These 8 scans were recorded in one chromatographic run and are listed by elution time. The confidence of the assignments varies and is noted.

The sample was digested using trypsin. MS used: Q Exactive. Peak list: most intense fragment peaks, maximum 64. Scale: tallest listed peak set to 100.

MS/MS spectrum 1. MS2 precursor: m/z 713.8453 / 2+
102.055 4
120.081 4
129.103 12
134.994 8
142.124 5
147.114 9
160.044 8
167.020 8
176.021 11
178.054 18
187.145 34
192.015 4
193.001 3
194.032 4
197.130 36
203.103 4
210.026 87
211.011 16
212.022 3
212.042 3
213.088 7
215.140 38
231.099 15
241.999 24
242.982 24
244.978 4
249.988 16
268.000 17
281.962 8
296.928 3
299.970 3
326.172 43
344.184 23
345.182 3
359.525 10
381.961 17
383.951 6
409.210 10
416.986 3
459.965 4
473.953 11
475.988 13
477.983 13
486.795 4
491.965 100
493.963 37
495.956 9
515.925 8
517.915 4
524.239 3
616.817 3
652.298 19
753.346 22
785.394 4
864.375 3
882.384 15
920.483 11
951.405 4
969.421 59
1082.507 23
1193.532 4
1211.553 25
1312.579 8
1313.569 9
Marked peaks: 147.114 -> y_1 | 409.210 -> y_3 | 652.298 -> y_6 | 753.346 -> y_7 | 882.384 -> y_8 | 969.421 -> y_9 | 1082.507 -> y_10 | 1211.553 -> y_11 | 215.140 -> b_2 | 344.184 -> b_3 | 129.103 -> y_1-H2O | 864.375 -> y_8-H2O | 951.405 -> y_9-H2O | 1193.532 -> y_11-H2O | 197.130 -> b_2-H2O | 326.172 -> b_3-H2O | 187.145 -> a_2 | 102.055 -> imm(E) | 120.081 -> imm(F)
Call: ITEISETGGEFDK at M+1 (very strong)
Formula: C61H96N14O25; Bonds covered: 8 of 12

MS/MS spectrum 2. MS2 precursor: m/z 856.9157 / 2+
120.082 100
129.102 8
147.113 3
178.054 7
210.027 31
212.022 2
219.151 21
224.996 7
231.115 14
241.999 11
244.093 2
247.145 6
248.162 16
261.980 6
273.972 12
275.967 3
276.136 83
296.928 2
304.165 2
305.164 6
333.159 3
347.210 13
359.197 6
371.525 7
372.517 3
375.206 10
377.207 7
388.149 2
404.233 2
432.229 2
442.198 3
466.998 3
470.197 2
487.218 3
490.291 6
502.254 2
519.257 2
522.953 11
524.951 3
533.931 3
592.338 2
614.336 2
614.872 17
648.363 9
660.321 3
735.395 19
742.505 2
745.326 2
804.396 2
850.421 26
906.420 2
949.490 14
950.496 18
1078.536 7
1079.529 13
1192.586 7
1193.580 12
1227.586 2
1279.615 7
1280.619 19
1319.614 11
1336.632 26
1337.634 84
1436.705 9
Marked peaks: 147.113 -> y_1 | 248.162 -> y_2 | 377.207 -> y_3 | 490.291 -> y_4 | 648.363 -> y_6 | 735.395 -> y_7 | 850.421 -> y_8 | 949.490 -> y_9 | 1078.536 -> y_10 | 1192.586 -> y_11 | 1279.615 -> y_12 | 1336.632 -> y_13 | 276.136 -> b_3 | 375.206 -> b_4 | 432.229 -> b_5 | 519.257 -> b_6 | 129.102 -> y_1-H2O | 359.197 -> y_3-H2O | 1319.614 -> y_13-NH3 | 745.326 -> b_8-NH3 | 347.210 -> a_4 | 404.233 -> a_5 | 219.151 -> internal FV-CO | 244.093 -> internal NE | 247.145 -> internal FV | 304.165 -> internal FVG | 388.149 -> internal GSNE | 120.082 -> imm(F) | 950.496 -> y_9 isotope | 1193.580 -> y_11 isotope | 1280.619 -> y_12 isotope | 1337.634 -> y_13 isotope
Call: GAFVGSNEVDSGTLETK at M+2 (very strong)
Formula: C72H115N19O29; Bonds covered: 13 of 16

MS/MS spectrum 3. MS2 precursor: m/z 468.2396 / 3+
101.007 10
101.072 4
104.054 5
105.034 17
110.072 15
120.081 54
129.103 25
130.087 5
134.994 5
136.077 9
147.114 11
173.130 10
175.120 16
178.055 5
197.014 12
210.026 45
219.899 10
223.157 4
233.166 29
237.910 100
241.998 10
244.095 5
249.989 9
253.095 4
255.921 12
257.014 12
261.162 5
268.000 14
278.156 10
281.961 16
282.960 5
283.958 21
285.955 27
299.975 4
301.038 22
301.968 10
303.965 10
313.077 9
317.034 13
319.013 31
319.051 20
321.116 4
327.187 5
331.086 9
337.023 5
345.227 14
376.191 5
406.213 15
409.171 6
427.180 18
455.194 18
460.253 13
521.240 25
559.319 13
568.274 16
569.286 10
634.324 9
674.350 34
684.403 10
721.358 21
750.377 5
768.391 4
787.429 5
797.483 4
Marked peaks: 147.114 -> y_1 | 278.156 -> y_2 | 406.213 -> y_4 | 521.240 -> y_5 | 634.324 -> y_6 | 721.358 -> y_7 | 455.194 -> b_4 | 568.274 -> b_5 | 768.391 -> b_7 | 129.103 -> y_1-H2O | 130.087 -> y_1-NH3 | 750.377 -> b_7-H2O | 104.054 -> imm(M) | 110.072 -> imm(H)
Call: TTHDLISLDGAMK at M+1 (very strong)
Formula: C59H100N16O21S; Bonds covered: 8 of 12

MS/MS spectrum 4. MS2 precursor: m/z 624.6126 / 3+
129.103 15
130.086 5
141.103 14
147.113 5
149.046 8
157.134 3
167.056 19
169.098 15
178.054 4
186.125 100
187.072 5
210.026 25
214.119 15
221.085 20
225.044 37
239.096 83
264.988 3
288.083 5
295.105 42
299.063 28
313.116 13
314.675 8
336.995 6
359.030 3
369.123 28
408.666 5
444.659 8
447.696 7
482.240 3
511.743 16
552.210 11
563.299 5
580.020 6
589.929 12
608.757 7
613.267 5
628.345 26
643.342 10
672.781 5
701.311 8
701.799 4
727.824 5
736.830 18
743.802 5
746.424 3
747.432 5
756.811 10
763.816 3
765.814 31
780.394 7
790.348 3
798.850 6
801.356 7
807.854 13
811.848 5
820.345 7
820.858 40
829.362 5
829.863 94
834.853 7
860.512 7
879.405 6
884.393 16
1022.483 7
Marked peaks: -
Call: not identified

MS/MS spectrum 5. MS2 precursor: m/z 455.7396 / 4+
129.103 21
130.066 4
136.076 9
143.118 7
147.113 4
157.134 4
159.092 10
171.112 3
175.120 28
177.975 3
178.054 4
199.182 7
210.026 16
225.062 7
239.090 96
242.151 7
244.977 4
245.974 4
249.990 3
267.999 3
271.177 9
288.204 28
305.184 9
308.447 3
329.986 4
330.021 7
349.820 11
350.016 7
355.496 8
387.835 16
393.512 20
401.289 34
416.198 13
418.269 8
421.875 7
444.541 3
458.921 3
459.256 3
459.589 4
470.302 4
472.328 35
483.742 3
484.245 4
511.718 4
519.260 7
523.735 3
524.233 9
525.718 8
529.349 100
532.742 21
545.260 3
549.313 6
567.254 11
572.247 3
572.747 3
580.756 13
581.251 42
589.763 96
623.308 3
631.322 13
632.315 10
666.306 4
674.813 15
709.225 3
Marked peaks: 175.120 -> y_1 | 288.204 -> y_2 | 401.289 -> y_3 | 472.328 -> y_4 | 529.349 -> y_5 | 483.742 -> y_9(2+) | 519.260 -> y_10(2+) | 470.302 -> b_4 | 532.742 -> b_10(2+) | 589.763 -> b_11(2+) | 674.813 -> b_13(2+) | 271.177 -> y_2-NH3 | 523.735 -> b_10-H2O(2+) | 524.233 -> b_10-NH3(2+) | 580.756 -> b_11-H2O(2+) | 581.251 -> b_11-NH3(2+) | 666.306 -> b_13-NH3(2+) | 143.118 -> internal IG-CO | 171.112 -> internal IG | 242.151 -> internal IGA | 484.245 -> y_9(2+) isotope
Call: KLLDQGQAGDNIGALIR and a calcium ion in place of two protons (+37.947 Da), position not fixed by the fragments (moderate); alternatively KLLDQGQAGDNIGALLR, carrying a calcium ion in place of two protons (+37.947 Da) at an undetermined site (very weak)
Leucine and isoleucine cannot be told apart here.

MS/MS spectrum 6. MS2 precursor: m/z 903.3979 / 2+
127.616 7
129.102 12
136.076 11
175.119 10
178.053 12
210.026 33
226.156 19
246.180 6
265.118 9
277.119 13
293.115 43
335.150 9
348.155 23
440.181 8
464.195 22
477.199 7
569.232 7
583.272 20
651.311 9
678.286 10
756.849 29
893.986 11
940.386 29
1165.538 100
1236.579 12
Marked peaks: 175.119 -> y_1 | 335.150 -> y_2 | 464.195 -> y_3 | 678.286 -> y_5 | 940.386 -> y_7 | 1165.538 -> y_9 | 583.272 -> y_9(2+) | 1236.579 -> y_10 | 756.849 -> y_12(2+) | 293.115 -> b_2 | 440.181 -> b_3 | 569.232 -> b_4 | 265.118 -> a_2 | 226.156 -> internal PK | 277.119 -> internal EF | 348.155 -> internal FEA | 477.199 -> internal EFEA | 136.076 -> imm(Y)
Call: YEFEAPKFDVDEC[Carbamidomethyl]R at M+1 (very strong)
Formula: C80H113N19O27S; Bonds covered: 9 of 13

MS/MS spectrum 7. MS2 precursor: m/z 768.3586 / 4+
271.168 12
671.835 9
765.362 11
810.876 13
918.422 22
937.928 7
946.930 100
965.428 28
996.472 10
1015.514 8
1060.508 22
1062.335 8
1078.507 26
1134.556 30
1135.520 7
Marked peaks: 765.362 -> y_7 | 1134.556 -> y_11 | 671.835 -> y_13(2+) | 810.876 -> y_15(2+) | 918.422 -> y_18(2+) | 946.930 -> y_19(2+) | 996.472 -> y_20(2+) | 965.428 -> b_10 | 1078.507 -> b_11 | 937.928 -> y_19-H2O(2+) | 1060.508 -> b_11-H2O
Call: LGSGFTTDEGLVGGSAYDAHGQAISDADMVK at M+1 (weak)

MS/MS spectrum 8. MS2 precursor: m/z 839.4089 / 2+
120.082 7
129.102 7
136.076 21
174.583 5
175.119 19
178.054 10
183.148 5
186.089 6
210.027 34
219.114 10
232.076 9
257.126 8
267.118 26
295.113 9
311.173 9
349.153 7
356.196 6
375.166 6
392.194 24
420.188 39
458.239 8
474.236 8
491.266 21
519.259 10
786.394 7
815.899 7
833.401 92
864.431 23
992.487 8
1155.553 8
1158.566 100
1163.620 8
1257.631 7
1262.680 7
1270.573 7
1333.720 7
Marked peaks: 175.119 -> y_1 | 458.239 -> y_4 | 833.401 -> y_7 | 1158.566 -> y_10 | 1257.631 -> y_11 | 186.089 -> b_3 | 257.126 -> b_4 | 420.188 -> b_5 | 519.259 -> b_6 | 392.194 -> a_5 | 491.266 -> a_6 | 349.153 -> internal GGAY | 120.082 -> imm(F) | 136.076 -> imm(Y)
Call: AGGAYVPLDPMFPADR at M+1 (strong)
Formula: C76H113N19O22S; Bonds covered: 7 of 15